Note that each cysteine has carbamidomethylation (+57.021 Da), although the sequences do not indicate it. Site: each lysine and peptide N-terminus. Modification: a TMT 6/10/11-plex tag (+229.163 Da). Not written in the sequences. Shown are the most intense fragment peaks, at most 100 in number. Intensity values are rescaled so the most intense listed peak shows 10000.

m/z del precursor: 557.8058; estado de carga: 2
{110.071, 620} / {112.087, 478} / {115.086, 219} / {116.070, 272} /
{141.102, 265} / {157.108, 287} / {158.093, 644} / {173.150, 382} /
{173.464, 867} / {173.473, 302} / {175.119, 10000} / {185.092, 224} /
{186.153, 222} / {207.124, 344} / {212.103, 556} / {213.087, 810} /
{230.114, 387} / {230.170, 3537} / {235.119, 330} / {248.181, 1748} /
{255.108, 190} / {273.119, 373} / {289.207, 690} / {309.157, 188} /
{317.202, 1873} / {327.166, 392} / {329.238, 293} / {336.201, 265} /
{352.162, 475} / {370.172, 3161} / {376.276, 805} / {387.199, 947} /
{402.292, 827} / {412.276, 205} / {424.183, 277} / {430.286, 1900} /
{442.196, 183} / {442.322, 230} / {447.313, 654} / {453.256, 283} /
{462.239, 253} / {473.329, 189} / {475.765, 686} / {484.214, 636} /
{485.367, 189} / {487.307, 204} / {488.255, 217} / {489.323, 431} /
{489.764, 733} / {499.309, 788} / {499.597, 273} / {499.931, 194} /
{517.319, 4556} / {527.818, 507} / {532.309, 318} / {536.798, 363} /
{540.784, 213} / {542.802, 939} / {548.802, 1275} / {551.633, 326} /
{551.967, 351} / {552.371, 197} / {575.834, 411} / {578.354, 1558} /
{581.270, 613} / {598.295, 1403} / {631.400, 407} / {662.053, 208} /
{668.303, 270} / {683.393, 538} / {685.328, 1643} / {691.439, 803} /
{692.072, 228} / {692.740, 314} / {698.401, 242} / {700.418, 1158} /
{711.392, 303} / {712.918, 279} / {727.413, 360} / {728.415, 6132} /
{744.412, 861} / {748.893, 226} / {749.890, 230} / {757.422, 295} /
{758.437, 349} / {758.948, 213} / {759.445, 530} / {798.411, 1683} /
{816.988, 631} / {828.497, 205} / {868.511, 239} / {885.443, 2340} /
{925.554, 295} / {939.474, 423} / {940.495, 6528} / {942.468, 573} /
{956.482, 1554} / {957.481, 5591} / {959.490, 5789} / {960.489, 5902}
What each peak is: 175.119 is y1 +R, 387.199 is y3 +PD, 598.295 is y5 +PN, 685.328 is y6 +S, 798.411 is y7 +I, 317.202 is b1 +S, 430.286 is b2 +I, 517.319 is b3 +S, 728.415 is b5 +PN, 940.495 is b7 +PD, 157.108 is y1-H2O, 158.093 is y1-NH3, 273.119 is y2-NH3, 370.172 is y3-NH3, 484.214 is y4-NH3, 581.270 is y5-NH3, 668.303 is y6-NH3, 412.276 is b2-H2O, 499.309 is b3-H2O, 711.392 is b5-NH3, 289.207 is a1, 402.292 is a2, 489.323 is a3, 700.418 is a5, 548.802 is prec-H2O^2, 185.092 is internal-SP, 212.103 is internal-PN, 213.087 is internal-PD, 309.157 is internal-PNP, 424.183 is internal-PNPD, 112.087 is imm R-NH3, 230.170 is tag ion
Match: SISPNPDR - 99%
PTMs: only the fixed ones
Formula: C44[13C]4H80N13[15N]O16
Theoretical neutral mass: 1113.5981 Da
Precursor error: -1.0 ppm
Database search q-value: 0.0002
Protein match: Altered inheritance of mitochondria protein 21 (CTHT_0042770, G0SAM1)
Species: Chaetomium thermophilum
Precursor neutral mass: 1113.597 Da

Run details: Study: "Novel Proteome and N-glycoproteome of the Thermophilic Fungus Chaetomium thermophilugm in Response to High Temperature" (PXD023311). Derived from Thermochaetoides thermophila. The sample: strain: CGMCC 3.17990; material: mycelium; medium: CCM medium; time: 3 days growth; temperature: 30, 50 and 55 °C mixed in one TMT set; fraction: 15. Digestion was done with trypsin. Fragmentation was carried out by HCD, with Q Exactive Plus as the instrument.